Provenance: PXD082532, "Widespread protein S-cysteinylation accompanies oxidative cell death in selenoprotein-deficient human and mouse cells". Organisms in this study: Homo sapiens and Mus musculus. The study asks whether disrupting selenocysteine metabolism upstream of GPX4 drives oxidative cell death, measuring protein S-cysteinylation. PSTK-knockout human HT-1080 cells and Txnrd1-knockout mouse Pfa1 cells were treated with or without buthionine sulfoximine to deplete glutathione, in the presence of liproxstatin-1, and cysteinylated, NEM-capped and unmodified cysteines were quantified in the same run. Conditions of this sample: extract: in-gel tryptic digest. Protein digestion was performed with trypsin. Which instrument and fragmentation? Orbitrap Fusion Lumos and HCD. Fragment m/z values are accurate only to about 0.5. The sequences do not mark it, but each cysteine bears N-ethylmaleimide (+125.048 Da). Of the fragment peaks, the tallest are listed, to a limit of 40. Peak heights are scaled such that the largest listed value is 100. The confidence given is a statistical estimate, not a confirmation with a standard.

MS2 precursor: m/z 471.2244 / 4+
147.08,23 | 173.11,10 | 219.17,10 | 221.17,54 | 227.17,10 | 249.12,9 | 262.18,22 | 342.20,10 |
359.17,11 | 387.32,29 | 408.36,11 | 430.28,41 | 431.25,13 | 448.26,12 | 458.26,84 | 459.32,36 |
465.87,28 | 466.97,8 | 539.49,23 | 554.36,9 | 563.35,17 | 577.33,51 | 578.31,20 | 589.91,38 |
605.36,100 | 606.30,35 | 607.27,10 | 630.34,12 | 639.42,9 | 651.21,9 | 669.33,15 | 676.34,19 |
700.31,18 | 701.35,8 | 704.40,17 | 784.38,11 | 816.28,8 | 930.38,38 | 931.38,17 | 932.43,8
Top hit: [+26.0157]-RGFAFVTFDDHDSVDK
Confidence: likely, 80%
Next best: none found
Observed mass: 1880.868 Da
Ions assigned:
147.08,23 y1 | 173.11,10 ? | 219.17,10 ? | 221.17,54 ? | 227.17,10 ? | 249.12,9 ? | 262.18,22 y2 | 342.20,10 ? |
359.17,11 a3 | 387.32,29 b3 | 408.36,11 y7^2 | 430.28,41 y4-18 or a4 | 431.25,13 ? | 448.26,12 y4 | 458.26,84 b4 | 459.32,36 ? |
465.87,28 y8^2 | 466.97,8 ? | 539.49,23 y9^2 | 554.36,9 ? | 563.35,17 y5 | 577.33,51 a5 | 578.31,20 ? | 589.91,38 y10^2 |
605.36,100 b5 | 606.30,35 b5 isotope | 607.27,10 ? | 630.34,12 y11-18^2 | 639.42,9 y11^2 | 651.21,9 ? | 669.33,15 ? | 676.34,19 ? |
700.31,18 y6 | 701.35,8 y6 isotope | 704.40,17 b6 | 784.38,11 ? | 816.28,8 ? | 930.38,38 y8 | 931.38,17 y8 isotope | 932.43,8 ?